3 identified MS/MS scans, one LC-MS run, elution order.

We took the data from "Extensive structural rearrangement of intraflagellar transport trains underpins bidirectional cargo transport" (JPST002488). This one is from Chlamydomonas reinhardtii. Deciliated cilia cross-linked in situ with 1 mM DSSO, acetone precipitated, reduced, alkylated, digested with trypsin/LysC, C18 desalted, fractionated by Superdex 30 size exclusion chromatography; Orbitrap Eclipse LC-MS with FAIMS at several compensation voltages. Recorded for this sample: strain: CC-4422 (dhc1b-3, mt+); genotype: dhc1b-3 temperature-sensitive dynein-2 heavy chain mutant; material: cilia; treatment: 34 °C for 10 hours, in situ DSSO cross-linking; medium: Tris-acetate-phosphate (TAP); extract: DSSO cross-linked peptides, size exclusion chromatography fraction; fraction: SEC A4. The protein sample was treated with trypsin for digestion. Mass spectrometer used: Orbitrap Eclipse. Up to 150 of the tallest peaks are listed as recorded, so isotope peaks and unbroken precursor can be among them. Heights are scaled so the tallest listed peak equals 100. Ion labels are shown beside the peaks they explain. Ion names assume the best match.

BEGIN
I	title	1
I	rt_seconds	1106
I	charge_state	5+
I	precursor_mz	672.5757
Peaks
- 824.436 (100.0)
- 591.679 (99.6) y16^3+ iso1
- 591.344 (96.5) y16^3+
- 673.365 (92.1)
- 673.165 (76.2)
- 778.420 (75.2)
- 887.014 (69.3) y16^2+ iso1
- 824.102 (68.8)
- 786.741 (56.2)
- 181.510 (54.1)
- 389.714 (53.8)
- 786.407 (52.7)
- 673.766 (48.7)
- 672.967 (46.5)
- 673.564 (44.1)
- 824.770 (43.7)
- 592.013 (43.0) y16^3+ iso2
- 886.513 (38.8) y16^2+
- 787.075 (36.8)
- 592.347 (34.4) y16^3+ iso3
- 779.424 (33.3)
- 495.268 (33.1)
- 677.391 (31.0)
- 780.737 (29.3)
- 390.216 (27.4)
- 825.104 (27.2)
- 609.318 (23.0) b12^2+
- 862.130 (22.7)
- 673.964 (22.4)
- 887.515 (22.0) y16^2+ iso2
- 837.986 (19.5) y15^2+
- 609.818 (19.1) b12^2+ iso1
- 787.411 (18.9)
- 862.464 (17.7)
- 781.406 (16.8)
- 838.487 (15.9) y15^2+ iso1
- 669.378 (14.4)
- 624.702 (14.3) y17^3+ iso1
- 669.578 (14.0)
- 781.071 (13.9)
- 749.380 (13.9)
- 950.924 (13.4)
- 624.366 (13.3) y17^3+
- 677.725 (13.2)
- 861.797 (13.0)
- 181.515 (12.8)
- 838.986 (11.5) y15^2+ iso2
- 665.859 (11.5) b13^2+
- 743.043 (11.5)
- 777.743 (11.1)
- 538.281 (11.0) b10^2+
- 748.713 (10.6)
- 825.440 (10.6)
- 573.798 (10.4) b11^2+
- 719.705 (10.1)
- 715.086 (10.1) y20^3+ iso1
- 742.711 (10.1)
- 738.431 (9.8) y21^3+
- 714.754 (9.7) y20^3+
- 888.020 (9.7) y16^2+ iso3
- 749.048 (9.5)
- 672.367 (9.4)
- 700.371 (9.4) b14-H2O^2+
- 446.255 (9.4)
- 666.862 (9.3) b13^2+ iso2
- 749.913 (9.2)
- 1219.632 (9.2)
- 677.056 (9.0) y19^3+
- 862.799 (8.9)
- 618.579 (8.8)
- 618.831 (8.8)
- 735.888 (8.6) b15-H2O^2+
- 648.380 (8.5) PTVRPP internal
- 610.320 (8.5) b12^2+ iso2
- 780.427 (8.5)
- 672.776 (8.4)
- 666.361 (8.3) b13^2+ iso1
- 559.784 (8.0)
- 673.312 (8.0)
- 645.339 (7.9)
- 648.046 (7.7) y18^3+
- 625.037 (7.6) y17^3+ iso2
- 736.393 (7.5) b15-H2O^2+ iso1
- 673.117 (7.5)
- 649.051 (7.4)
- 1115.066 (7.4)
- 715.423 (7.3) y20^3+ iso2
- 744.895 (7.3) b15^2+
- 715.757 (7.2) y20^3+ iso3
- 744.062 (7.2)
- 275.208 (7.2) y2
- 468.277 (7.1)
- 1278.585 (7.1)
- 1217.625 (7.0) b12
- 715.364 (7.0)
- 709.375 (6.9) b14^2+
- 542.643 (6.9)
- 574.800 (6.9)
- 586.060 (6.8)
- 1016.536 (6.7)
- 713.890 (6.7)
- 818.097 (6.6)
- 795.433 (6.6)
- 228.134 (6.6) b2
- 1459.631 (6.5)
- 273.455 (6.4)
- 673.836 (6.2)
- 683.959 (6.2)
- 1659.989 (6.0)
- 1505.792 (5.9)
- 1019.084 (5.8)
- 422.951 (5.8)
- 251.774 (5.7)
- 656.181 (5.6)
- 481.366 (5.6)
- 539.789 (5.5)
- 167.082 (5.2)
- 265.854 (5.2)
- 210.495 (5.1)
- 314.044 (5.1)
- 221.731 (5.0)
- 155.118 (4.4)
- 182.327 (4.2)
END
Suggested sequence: VQPRPEPEAAAALSAVPPLPTVRPPRVGDDKK
Confidence: 0.90
Mods: none
Bonds covered: 10 of 31
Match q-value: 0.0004

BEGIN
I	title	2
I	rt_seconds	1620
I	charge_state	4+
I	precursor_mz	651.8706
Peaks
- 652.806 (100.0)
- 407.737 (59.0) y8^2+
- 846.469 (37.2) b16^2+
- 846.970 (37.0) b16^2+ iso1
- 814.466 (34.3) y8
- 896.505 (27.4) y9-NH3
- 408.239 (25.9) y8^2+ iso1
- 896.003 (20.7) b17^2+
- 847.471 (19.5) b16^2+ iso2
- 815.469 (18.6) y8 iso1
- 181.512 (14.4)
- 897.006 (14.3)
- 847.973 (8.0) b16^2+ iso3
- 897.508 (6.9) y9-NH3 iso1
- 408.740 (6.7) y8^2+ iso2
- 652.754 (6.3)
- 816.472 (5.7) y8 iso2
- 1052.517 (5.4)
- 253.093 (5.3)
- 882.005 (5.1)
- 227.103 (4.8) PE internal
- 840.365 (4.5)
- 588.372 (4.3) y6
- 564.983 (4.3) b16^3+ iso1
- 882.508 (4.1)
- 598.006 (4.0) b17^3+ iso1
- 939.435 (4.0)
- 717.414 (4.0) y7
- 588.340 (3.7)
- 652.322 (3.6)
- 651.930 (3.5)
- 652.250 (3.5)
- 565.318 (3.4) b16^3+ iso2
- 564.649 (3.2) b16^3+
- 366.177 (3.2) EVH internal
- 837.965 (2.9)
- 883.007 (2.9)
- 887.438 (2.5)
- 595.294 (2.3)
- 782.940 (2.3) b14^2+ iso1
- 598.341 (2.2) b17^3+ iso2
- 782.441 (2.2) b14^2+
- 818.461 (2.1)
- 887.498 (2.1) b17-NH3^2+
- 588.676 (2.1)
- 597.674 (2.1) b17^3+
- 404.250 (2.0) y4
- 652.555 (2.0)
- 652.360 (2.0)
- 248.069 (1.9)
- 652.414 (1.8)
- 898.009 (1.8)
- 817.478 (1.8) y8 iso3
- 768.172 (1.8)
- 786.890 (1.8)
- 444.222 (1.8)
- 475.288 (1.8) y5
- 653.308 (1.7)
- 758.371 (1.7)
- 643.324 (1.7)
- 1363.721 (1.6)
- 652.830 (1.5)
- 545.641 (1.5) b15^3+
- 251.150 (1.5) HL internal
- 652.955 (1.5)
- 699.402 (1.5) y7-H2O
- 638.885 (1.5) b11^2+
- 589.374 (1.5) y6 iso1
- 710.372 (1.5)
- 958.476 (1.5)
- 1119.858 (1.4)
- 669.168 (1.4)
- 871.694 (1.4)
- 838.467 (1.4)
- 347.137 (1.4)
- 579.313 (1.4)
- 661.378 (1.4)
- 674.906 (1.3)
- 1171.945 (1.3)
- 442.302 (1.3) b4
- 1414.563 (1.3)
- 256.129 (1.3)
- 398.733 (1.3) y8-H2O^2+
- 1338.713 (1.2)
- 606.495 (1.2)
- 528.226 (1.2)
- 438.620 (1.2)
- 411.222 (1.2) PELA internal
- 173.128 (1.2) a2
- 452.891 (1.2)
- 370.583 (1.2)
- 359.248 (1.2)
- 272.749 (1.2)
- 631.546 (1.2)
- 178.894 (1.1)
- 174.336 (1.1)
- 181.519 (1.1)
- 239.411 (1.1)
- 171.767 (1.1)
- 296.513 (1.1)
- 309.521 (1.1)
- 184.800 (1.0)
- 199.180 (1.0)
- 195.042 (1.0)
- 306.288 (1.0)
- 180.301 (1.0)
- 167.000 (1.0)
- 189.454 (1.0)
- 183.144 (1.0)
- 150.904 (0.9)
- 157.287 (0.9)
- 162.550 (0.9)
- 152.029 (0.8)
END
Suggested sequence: SLKIDKIEVHLATDAGVPELAASVK
Confidence: 0.90
Mods: none
Bonds covered: 10 of 24
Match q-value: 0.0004

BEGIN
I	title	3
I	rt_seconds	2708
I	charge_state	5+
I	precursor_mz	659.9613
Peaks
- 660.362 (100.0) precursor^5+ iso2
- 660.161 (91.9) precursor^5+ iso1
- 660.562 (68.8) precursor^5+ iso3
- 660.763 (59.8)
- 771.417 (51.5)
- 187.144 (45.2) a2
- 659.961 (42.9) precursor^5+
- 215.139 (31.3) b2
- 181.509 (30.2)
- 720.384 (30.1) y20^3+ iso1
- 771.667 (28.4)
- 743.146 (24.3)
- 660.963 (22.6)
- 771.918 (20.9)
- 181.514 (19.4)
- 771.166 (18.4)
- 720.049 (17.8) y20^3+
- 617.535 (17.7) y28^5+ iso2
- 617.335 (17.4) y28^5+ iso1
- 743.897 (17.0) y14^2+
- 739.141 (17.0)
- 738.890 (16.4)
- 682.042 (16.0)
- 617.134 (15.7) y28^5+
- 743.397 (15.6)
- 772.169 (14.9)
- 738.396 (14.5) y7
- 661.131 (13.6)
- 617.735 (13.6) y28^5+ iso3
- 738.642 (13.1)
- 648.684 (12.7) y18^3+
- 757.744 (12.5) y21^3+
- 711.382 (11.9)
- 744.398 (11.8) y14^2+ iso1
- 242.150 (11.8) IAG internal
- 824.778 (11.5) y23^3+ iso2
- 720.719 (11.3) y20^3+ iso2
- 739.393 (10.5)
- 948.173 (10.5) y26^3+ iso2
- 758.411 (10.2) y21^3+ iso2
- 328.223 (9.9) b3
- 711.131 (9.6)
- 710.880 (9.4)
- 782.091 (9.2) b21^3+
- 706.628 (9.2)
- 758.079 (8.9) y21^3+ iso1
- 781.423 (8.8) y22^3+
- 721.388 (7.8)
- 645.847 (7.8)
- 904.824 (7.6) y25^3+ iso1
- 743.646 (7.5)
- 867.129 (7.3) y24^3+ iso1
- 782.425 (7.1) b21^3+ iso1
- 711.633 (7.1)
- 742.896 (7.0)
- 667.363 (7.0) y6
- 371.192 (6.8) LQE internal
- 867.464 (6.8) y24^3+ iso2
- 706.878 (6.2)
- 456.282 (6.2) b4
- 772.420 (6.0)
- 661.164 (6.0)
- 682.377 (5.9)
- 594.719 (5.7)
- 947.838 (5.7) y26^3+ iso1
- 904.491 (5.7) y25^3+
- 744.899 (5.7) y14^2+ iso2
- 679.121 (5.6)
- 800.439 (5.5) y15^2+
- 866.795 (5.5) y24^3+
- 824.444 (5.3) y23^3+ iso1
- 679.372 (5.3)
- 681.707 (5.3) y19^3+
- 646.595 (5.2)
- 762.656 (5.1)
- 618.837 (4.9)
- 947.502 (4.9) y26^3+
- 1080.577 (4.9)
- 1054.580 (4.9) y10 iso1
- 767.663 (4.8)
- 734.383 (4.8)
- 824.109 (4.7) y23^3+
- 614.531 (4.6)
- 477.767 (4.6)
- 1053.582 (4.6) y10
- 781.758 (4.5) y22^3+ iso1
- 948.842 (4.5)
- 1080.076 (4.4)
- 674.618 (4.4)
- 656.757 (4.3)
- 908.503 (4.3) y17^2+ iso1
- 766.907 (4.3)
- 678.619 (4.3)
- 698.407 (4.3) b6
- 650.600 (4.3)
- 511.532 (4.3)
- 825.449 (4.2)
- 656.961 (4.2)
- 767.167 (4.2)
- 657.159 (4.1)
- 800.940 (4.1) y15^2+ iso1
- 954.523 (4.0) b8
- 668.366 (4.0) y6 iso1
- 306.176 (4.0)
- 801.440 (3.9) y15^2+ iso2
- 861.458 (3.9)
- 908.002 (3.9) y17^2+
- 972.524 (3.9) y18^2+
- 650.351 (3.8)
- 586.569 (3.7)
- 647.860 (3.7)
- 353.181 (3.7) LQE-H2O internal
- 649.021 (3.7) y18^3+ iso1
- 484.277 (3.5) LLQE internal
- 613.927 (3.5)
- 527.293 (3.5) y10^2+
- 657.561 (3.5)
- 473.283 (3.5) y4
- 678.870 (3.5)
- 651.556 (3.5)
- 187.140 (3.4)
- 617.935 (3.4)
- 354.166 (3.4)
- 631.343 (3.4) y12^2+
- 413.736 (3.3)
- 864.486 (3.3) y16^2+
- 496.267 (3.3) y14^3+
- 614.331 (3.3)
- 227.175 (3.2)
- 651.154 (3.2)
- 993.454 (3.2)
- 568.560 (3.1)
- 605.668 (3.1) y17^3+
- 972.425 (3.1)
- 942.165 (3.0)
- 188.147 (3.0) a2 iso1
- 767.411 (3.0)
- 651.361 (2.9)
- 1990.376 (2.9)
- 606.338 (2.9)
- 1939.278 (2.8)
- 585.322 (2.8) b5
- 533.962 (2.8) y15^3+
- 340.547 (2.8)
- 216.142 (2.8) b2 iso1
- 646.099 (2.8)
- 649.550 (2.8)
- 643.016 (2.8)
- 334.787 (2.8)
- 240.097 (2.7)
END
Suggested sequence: TLLQELQQALDVESKLPQHATTIAGHGQIR
Confidence: 0.99
Mods: none
Bonds covered: 21 of 29
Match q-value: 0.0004